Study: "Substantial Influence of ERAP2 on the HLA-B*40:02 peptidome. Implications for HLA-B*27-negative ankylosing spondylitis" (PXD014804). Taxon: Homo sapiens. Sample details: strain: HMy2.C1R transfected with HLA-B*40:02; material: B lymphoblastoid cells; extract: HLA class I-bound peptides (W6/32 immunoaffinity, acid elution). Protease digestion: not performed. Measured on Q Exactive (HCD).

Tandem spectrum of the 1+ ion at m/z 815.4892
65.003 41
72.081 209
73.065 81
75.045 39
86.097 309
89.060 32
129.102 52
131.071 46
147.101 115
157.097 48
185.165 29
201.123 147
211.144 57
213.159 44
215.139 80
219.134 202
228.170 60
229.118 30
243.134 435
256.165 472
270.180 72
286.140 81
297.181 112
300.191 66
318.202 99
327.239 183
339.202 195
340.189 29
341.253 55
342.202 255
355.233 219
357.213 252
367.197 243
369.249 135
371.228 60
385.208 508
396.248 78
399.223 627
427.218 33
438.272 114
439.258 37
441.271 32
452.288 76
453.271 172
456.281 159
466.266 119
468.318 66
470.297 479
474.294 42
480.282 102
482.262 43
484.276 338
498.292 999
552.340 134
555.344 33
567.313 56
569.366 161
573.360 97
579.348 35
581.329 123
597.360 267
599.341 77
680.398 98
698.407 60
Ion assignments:
m/z 72.08: immonium V
m/z 86.10: immonium L/I
m/z 129.10: internal-VG-28
m/z 157.10: internal-VG
m/z 201.12: y2-18
m/z 215.14: a2
m/z 219.13: y2
m/z 229.12: internal-EV
m/z 243.13: b2
m/z 256.17: internal-VGV
m/z 286.14: internal-EVG
m/z 300.19: y3-18
m/z 318.20: y3
m/z 342.20: b3
m/z 355.23: internal-VGVV
m/z 357.21: internal-GVVT
m/z 371.23: a4
m/z 385.21: internal-EVGV
m/z 399.22: b4
m/z 456.28: y5-18
m/z 470.30: a5
m/z 474.29: y5
m/z 480.28: b5-18
m/z 498.29: b5
m/z 555.34: y6-18
m/z 569.37: a6
m/z 573.36: y6
m/z 579.35: b6-18
m/z 597.36: b6
m/z 680.40: b7-18
m/z 698.41: b7
Proposed sequence: IEVGVVTV
Confidence: secure
Not ruled out: none in contention
Monoisotopic mass: 814.4800 Da; Explained intensity: 69%; Bonds covered: 6 of 7; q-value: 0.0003; Protein: Proteasome subunit alpha type-6 (PSMA6, P60900); Species: Homo sapiens